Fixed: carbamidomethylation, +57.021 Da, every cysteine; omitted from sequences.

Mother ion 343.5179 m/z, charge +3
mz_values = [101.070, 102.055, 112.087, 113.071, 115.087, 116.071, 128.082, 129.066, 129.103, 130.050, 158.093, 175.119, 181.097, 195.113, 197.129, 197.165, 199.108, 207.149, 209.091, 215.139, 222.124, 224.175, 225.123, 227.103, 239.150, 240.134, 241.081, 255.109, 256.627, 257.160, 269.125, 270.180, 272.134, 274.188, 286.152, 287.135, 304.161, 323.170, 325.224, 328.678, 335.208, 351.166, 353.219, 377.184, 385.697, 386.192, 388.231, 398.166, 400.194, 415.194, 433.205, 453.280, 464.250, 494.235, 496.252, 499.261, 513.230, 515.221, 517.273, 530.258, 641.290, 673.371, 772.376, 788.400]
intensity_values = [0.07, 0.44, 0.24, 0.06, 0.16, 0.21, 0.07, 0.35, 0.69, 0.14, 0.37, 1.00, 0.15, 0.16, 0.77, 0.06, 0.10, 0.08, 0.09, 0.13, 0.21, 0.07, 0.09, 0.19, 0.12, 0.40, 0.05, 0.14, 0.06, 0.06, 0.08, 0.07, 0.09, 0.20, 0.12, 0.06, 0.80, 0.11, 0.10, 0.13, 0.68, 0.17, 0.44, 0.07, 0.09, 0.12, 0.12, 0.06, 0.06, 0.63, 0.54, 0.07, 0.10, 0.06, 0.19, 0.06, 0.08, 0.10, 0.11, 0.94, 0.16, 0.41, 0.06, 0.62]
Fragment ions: y1 (175.119); y2 (304.161); y3 (433.205); y4 (530.258); y6 (772.376); b2 (257.160); y1-17 (158.093); y2-18 (286.152); y2-17 (287.135); y3-18 (415.194); y4-17 (513.230); y4-18^2 (256.627); y5-18 (641.290); b2-18 (239.150); b2-17 (240.134); b3-17 (353.219); a1 (101.070); internal EP-28 (199.108); internal EP-18 (209.091); internal EP (227.103); imm E (102.055); imm R-17 (112.087)
Suggested sequence: QKLEPEER
Conf.: 99%
Alternatives: nothing close
Formula: C43H73N13O16
Theoretical neutral mass: 1027.5298 Da
Mass error: +2.0 ppm
Share of listed intensity explained: 48%
Bond coverage: 5 of 7
Source protein: Serine--tRNA ligase (serS, A0A0B7GRK3)
Residues: 64-71
Neutral mass: 1027.532 Da
Likely also present: EIDRENVR, charge 3, m/z 344.18; its peaks: y2 (274.188); y3 (388.231); y4 (517.273); y5 (673.371); y6 (788.400)

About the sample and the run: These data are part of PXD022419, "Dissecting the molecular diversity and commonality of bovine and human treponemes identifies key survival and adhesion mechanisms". Digestion: trypsin. Acquisition was done on Q Exactive.